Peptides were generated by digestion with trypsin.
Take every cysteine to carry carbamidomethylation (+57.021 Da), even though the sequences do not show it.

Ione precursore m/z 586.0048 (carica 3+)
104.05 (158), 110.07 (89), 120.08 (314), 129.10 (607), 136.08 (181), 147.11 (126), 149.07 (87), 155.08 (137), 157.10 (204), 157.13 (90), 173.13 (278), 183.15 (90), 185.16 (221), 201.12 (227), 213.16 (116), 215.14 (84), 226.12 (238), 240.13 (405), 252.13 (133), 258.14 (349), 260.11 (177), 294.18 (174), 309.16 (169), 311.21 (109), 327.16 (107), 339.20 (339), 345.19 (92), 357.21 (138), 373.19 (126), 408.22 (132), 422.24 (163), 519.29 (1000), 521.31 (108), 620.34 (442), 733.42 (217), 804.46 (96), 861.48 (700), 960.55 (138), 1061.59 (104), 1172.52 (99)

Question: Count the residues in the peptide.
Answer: 19 residues in total.

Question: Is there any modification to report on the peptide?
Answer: No reportable modification.

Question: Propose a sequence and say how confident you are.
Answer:
1. GVTVIGPATVGAITPGAFK | 99%

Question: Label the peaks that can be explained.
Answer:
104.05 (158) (unknown), 110.07 (89) (unknown), 120.08 (314) (immonium F), 129.10 (607) (a2), 136.08 (181) (unknown), 147.11 (126) (y1), 149.07 (87) (unknown), 155.08 (137) (internal GP), 157.10 (204) (b2), 157.13 (90) (unknown), 173.13 (278) (internal VT-CO), 183.15 (90) (unknown), 185.16 (221) (internal VI-CO), 201.12 (227) (internal VT), 213.16 (116) (internal VI), 215.14 (84) (internal IT), 226.12 (238) (internal GPA), 240.13 (405) (b3-H2O), 252.13 (133) (unknown), 258.14 (349) (b3), 260.11 (177) (unknown), 294.18 (174) (y2), 309.16 (169) (unknown), 311.21 (109) (unknown), 327.16 (107) (internal GPAT), 339.20 (339) (b4-H2O), 345.19 (92) (unknown), 357.21 (138) (b4), 373.19 (126) (internal PGAF), 408.22 (132) (unknown), 422.24 (163) (y4), 519.29 (1000) (y5), 521.31 (108) (unknown), 620.34 (442) (y6), 733.42 (217) (y7), 804.46 (96) (y8), 861.48 (700) (y9), 960.55 (138) (y10), 1061.59 (104) (y11), 1172.52 (99) (unknown)

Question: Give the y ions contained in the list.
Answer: y1, y2, y4, y5, y6, y7, y8, y9, y10 and y11.

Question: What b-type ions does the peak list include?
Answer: b2, b3 and b4.

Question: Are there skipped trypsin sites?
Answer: Zero.